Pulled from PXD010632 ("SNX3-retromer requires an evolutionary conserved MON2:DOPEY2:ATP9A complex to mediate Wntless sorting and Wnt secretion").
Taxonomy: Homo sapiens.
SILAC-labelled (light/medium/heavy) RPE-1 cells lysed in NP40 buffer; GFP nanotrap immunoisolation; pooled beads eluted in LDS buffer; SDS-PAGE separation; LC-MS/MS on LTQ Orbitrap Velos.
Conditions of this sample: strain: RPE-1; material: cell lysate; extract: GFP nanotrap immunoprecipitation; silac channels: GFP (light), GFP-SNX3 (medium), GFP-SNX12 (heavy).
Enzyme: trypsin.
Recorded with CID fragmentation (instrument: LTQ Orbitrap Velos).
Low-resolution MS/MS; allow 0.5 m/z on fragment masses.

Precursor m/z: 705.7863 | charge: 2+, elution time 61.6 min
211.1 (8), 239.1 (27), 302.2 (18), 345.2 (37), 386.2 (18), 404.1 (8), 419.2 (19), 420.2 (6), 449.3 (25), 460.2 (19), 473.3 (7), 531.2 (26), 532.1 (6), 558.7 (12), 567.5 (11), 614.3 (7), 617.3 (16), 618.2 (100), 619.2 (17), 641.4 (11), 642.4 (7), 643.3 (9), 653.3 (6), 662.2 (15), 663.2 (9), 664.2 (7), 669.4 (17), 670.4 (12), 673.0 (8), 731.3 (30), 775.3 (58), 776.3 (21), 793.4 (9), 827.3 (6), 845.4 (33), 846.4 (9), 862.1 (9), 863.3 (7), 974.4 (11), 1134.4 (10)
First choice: EFC(cam)ENLSADC(cam)R(+10)
Confidence: 99%
Modified residues: carbamidomethylation on C3, carbamidomethylation on C10 and a heavy SILAC label on R11 | Molecular formula: C49[13C]6H85N13[15N]4O22S2 | Calculated mass: 1409.5579 Da | Error: +0.1 ppm | Matched intensity: 63% | Observed mass: 1409.558 Da
Marked peaks: y(2) = 345.2; b(3)-H2O = 419.2; b(3)-H2O 13C = 420.2; y(3) = 460.2; y(4) = 531.2; y(4) 13C = 532.1; y(9)-H2O++ = 558.7; y(5) = 618.2; y(5) 13C = 619.2; y(10)++ = 641.4; b(5)-H2O = 662.2; y(6) = 731.3; b(6)-H2O = 775.3; b(6) = 793.4; y(7)-H2O = 827.3; y(7) = 845.4; y(7) 13C = 846.4; y(8) = 974.4; y(9) = 1134.4